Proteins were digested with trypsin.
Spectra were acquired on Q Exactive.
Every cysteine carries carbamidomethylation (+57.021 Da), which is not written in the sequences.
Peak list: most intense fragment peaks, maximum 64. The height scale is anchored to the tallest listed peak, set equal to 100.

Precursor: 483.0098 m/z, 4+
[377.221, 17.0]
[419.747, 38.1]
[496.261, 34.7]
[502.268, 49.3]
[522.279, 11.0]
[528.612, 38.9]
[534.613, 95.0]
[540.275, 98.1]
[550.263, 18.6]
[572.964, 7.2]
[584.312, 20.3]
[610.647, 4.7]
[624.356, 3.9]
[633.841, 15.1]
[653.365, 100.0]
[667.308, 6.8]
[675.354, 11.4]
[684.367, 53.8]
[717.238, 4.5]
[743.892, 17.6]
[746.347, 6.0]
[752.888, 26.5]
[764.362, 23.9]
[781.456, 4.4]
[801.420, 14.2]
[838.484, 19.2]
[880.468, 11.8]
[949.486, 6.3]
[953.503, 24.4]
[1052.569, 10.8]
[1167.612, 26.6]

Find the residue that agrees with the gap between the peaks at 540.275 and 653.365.
Taking the difference yields 113.090, in agreement with leucine or isoleucine (L/I), residue mass 113.084.

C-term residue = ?
Arginine, R.

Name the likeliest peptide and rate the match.
VIDPHTVDVDGKIYTTR [high]

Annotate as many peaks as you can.
377.221 -> y3, 540.275 -> y4, 653.365 -> y5, 781.456 -> y6, 838.484 -> y7, 419.747 -> y7++, 953.503 -> y8, 1052.569 -> y9, 1167.612 -> y10, 584.312 -> y10++, 633.841 -> y11++, 684.367 -> y12++, 752.888 -> y13++, 502.268 -> y13+++, 801.420 -> y14++, 534.613 -> y14+++, 572.964 -> y15+++, 610.647 -> y16+++, 522.279 -> y4-H2O, 675.354 -> y12-H2O++, 743.892 -> y13-H2O++, 550.263 -> int PHTVD